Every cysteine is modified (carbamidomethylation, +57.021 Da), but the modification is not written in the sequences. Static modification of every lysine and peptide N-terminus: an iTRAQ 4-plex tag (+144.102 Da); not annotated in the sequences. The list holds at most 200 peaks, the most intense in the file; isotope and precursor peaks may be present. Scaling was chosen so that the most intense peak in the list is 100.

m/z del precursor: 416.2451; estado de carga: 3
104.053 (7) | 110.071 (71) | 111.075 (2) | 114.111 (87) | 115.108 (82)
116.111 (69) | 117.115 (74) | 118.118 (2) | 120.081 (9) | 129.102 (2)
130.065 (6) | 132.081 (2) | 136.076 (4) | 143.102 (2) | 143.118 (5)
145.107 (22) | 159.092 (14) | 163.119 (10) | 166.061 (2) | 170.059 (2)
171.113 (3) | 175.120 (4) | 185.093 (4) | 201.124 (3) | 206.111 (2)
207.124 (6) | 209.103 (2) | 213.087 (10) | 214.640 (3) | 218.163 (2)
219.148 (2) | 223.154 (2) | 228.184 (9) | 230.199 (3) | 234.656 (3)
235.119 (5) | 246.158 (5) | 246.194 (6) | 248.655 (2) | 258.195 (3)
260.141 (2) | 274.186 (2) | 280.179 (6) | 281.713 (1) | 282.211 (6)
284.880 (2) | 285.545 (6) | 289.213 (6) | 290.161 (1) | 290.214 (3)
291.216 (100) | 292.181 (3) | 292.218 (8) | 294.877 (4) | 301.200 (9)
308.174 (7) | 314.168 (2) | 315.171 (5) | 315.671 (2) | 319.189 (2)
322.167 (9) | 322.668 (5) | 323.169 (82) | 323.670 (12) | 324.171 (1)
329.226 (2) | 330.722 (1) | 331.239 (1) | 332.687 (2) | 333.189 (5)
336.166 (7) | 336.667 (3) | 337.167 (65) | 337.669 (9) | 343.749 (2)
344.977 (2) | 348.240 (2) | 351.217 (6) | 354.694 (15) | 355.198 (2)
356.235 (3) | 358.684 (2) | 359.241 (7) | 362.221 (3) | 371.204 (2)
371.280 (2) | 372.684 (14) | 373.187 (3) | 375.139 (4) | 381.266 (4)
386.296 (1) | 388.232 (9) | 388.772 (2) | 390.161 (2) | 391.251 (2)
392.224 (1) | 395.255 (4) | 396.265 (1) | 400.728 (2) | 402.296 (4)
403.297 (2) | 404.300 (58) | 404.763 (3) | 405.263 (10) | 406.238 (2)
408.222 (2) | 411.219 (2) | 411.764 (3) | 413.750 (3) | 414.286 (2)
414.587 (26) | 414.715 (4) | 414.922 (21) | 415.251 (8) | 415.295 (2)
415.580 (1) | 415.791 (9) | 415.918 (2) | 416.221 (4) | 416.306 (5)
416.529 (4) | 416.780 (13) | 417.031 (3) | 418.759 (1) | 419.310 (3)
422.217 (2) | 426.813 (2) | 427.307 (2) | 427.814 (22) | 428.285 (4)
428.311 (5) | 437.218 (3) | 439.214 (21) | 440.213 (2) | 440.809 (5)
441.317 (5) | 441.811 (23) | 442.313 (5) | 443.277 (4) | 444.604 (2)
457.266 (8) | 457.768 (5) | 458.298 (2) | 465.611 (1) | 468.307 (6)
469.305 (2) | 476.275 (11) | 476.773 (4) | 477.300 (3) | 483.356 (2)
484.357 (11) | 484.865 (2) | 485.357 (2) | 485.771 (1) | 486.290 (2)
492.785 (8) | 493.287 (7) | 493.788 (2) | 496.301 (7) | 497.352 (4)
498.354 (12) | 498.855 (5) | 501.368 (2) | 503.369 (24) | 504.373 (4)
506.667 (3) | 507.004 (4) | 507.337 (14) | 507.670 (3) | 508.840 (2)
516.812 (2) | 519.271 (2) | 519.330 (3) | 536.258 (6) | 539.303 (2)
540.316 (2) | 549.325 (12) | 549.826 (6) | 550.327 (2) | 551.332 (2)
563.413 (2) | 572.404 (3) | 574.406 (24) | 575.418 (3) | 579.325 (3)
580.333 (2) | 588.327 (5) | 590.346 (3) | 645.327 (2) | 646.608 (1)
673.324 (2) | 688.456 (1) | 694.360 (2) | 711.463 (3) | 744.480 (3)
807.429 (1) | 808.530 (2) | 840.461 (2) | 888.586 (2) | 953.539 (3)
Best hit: YMPHAVLK (confidence 99%)
Mods: only the fixed ones | Elemental formula: C53[13C]6H95N13[15N]2O12S | Calculated monoisotopic mass: 1245.7147 Da | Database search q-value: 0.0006 | Protein: Pre-mRNA-processing-splicing factor 8 (PRPF8, Q6P2Q9) | Protein positions: 94-101 | Species: Homo sapiens | Neutral mass: 1245.713 Da | Order not shown by the fragments: none
Identified fragments: 291.216 is y1; 404.300 is y2; 503.369 is y3; 574.406 is y4; 711.463 is y5; 356.235 is y5^2; 404.763 is y6^2; 308.174 is b1; 439.214 is b2; 673.324 is b4; 337.167 is b4^2; 372.684 is b5^2; 422.217 is b6^2; 274.186 is y1-17; 485.357 is y3-18; 280.179 is a1; 411.219 is a2; 645.327 is a4; 143.118 is int AV-28; 171.113 is int AV; 207.124 is int PH-28; 209.103 is int HA; 235.119 is int PH; 104.053 is imm. M; 110.071 is imm. H; 136.076 is imm. Y; 114.111 is reporter ion; 115.108 is reporter ion; 116.111 is reporter ion; 117.115 is reporter ion; 111.075 is imm. H 13C; 118.118 is reporter ion 13C; 292.218 is y1 13C; 337.669 is b4^2 13C; 373.187 is b5^2 13C; 440.213 is b2 13C; 504.373 is y3 13C

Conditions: Organism: Homo sapiens. The sample: strain: HCT116; material: cells; health: colorectal cancer; itraq mix: metastatic clone (116, 117) vs non-metastatic parent clone (114, 115). Enzyme: trypsin. MS used: LTQ Orbitrap Velos.